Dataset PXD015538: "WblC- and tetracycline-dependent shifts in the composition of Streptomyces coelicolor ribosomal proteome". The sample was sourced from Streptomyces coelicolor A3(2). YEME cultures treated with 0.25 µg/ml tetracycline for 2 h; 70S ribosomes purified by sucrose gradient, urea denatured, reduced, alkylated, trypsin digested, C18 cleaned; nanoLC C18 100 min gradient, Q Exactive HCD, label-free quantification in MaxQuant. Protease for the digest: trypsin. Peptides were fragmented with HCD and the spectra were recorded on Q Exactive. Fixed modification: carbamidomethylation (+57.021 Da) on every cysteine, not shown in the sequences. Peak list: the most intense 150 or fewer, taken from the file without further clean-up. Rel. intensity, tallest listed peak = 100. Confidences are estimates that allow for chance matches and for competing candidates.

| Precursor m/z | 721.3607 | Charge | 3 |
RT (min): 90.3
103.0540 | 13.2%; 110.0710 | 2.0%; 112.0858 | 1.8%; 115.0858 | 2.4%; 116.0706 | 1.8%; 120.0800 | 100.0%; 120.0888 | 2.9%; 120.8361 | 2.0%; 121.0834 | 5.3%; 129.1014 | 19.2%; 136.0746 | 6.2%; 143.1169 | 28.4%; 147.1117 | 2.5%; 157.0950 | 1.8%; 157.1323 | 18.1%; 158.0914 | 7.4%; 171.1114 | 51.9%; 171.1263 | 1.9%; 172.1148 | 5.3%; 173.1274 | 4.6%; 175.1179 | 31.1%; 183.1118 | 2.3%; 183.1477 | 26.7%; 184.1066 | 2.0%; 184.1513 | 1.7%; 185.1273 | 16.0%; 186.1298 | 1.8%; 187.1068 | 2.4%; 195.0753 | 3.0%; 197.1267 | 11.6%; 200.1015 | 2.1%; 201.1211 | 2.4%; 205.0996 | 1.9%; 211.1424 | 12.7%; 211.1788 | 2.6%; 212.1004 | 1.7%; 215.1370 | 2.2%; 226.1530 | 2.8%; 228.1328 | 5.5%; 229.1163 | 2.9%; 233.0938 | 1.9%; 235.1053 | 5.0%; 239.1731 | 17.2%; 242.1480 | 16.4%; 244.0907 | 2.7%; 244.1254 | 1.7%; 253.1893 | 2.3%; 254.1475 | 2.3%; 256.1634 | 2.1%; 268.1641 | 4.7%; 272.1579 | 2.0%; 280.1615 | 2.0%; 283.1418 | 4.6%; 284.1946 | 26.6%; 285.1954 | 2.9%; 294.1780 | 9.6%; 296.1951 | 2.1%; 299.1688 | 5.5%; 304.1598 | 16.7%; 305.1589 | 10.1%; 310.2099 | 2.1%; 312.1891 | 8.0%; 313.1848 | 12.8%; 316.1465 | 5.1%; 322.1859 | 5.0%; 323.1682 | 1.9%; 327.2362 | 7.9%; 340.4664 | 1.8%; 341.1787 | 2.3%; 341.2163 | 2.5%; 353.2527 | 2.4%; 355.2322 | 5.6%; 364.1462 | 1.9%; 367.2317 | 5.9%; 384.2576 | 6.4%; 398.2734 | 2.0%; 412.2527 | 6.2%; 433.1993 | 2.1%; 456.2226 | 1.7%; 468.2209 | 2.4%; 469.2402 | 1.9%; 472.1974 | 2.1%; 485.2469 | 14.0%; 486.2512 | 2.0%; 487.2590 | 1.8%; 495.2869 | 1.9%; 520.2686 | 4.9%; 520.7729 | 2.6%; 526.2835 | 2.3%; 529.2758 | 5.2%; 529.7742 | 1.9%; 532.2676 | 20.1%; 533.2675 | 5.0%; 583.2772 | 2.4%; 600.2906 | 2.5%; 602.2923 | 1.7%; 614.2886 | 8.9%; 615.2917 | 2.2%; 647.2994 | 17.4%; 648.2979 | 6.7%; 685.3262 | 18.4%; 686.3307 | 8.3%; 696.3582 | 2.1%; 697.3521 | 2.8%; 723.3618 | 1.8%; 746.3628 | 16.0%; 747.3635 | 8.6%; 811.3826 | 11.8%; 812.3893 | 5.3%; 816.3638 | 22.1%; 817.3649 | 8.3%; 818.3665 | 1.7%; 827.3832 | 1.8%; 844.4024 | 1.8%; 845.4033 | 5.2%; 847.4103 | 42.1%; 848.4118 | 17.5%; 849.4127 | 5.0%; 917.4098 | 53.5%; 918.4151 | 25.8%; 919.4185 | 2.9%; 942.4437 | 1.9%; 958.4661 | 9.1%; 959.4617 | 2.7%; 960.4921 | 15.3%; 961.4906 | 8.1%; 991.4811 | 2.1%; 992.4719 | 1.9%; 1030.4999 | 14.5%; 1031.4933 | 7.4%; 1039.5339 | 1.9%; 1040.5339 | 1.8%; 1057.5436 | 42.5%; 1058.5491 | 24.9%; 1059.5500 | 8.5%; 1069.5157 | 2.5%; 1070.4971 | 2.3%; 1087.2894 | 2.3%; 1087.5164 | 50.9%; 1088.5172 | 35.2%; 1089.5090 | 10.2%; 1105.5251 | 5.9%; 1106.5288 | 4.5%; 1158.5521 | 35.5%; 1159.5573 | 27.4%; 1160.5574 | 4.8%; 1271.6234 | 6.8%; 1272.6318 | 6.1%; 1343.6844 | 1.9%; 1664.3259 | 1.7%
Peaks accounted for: 175.1179 (y(1) +R), 304.1598 (y(2) +E), 433.1993 (y(3) +E), 532.2676 (y(4) +V), 647.2994 (y(5) +D), 746.3628 (y(6) +V), 847.4103 (y(7) +T), 960.4921 (y(8) +L), 1057.5436 (y(9) +P), 529.2758 (y(9)^2), 212.1004 (b(2) +NP), 583.2772 (b(5) +KDQ), 696.3582 (b(6) +L), 811.3826 (b(7) +D), 958.4661 (b(8) +F), 1105.5251 (b(9) +F), 158.0914 (y(1)-17), 1039.5339 (y(9)-18), 520.2686 (y(9)-18^2), 195.0753 (b(2)-17), 322.1859 (b(3)-18), 323.1682 (b(3)-17), 283.1418 (b(5)-18^2), 1087.5164 (b(9)-18), 184.1066 (a(2)), 294.1780 (internal PLT-18), 312.1891 (internal PLT), 316.1465 (internal TVD), 341.1787 (internal PKD), 469.2402 (internal PKDQ), 472.1974 (internal DQLD), 526.2835 (internal PLTVD), 112.0858 (R-17 immonium), 120.0800 (F immonium), 121.0834 (F immonium 13C), 520.7729 (y(9)-18^2 13C), 529.7742 (y(9)^2 13C), 533.2675 (y(4) 13C), 648.2979 (y(5) 13C), 747.3635 (y(6) 13C), 812.3893 (b(7) 13C), 848.4118 (y(7) 13C), 849.4127 (y(7) 13C2), 959.4617 (b(8) 13C), 961.4906 (y(8) 13C), 1040.5339 (y(9)-18 13C), 1058.5491 (y(9) 13C), 1059.5500 (y(9) 13C2), 1088.5172 (b(9)-18 13C), 1106.5288 (b(9) 13C)
Peptide: NPKDQLDFFPLTVDVEER (prob. 99%)
PTMs: none
Chemical formula: C97H148N24O32
Monoisotopic mass: 2161.0691 Da
Error: -4.1 ppm
Share of listed intensity explained: 44%
Taxon: Streptomyces coelicolor
Neutral mass: 2161.060 Da
Residues the ladder does not order: N1-P2, K3-Q5